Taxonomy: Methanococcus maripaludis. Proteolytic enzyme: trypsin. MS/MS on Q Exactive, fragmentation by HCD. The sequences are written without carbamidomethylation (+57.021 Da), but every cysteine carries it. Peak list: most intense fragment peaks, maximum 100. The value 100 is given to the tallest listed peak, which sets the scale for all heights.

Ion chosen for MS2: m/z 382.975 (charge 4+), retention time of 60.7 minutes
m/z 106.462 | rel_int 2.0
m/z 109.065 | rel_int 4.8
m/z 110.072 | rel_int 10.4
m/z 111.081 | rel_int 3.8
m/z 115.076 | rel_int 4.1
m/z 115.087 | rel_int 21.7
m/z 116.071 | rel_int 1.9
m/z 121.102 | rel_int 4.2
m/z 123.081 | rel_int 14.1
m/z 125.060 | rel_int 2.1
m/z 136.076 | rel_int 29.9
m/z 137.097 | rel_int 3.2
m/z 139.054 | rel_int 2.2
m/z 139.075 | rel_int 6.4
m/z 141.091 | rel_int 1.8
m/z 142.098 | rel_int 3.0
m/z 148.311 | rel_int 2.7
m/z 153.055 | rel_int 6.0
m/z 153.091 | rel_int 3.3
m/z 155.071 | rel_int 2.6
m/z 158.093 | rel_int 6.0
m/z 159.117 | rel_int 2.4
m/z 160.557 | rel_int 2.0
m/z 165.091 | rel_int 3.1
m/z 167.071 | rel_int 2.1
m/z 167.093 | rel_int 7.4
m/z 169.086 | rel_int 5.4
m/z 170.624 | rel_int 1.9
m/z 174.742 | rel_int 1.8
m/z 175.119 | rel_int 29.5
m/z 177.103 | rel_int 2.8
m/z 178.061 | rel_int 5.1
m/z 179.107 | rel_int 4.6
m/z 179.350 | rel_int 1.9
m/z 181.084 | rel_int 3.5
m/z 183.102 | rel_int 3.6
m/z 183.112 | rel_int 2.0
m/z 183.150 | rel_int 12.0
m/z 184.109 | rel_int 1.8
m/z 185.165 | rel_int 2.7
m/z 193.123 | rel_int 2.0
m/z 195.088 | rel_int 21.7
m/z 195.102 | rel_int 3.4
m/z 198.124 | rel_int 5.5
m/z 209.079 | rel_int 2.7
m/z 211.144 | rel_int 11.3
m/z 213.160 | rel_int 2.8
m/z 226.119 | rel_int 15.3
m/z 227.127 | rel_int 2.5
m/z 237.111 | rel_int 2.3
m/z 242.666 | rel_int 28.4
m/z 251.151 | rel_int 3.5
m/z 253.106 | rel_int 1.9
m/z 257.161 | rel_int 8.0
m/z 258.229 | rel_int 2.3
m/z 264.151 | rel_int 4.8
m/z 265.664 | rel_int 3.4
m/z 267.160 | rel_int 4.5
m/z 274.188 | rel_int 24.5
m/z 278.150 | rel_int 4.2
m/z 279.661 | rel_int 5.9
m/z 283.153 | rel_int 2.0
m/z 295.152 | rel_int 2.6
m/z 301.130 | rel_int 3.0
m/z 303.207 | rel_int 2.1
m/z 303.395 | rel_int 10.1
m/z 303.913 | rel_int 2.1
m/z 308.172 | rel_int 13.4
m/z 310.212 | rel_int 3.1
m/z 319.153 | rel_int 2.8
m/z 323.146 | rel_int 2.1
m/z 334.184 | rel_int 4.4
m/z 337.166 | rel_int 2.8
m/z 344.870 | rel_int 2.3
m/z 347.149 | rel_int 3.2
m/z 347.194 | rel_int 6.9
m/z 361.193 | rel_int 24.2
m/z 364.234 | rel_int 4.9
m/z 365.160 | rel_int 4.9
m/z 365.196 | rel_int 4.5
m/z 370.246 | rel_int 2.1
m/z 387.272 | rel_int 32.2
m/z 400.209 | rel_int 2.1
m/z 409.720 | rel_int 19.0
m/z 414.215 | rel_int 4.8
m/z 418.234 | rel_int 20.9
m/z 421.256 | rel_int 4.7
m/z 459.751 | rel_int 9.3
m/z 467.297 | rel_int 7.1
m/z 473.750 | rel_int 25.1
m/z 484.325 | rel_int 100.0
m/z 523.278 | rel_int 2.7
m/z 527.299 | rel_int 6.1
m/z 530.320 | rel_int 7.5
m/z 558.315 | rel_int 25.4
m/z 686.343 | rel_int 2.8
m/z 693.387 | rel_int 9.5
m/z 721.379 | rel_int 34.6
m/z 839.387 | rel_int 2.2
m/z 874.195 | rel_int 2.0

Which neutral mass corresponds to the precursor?
Subtract 1.00728 from the m/z and multiply the result by 4: 1527.871 Da.

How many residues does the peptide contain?
The peptide has 13 residues.

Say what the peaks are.
484.325 y4
721.379 b6
387.272 y3
136.076 Imm-Y
175.119 y1
242.666 y4++
558.315 b5
473.750 b8++
274.188 y2
361.193 b6++
195.088 b2
409.720 b7++
226.119 internal PQ
308.172 b3
183.150 internal PL-CO
211.144 internal PL
110.072 Imm-H
693.387 a6
257.161 y2-NH3
530.320 a5
167.093 a2
467.297 y4-NH3
527.299 internal LLHY
158.093 y1-NH3
279.661 b5++
198.124 internal PQ-CO
364.234 internal HLL
414.215 internal LHY
421.256 b4
251.151 internal HL
310.212 internal VPL
301.130 internal HY
213.160 internal LV
185.165 internal LV-CO
370.246 y3-NH3

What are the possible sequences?
1. GHLLHYPQVPLVR [99%]